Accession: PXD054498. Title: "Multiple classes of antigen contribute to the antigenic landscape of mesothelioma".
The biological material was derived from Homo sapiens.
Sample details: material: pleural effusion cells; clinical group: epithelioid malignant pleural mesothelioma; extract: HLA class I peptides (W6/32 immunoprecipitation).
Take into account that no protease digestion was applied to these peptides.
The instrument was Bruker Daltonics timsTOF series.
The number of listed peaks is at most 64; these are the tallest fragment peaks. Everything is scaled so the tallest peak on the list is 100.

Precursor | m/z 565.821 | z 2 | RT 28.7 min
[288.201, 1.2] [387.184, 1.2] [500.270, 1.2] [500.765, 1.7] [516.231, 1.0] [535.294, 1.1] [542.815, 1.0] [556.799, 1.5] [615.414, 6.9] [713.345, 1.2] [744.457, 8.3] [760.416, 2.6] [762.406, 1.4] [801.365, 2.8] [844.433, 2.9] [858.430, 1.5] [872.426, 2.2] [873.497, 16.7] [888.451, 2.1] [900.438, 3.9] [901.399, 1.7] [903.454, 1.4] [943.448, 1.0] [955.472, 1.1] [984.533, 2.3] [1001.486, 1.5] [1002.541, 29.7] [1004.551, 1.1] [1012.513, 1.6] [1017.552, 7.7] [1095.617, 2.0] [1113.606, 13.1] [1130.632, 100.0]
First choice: KEEETLLRL (99%)
Chemical formula: C49H87N13O17; Share of listed intensity explained: 74%; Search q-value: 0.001; Taxon: Homo sapiens; Residues whose order the peaks leave open: T5-L7
Assignments: 1130.63 is precursor; 1002.54 is y8; 873.50 is y7; 744.46 is y6; 615.41 is y5; 984.53 is y8-18; 288.20 is y2; 500.27 is b8(2+); 387.18 is b3; 516.23 is b4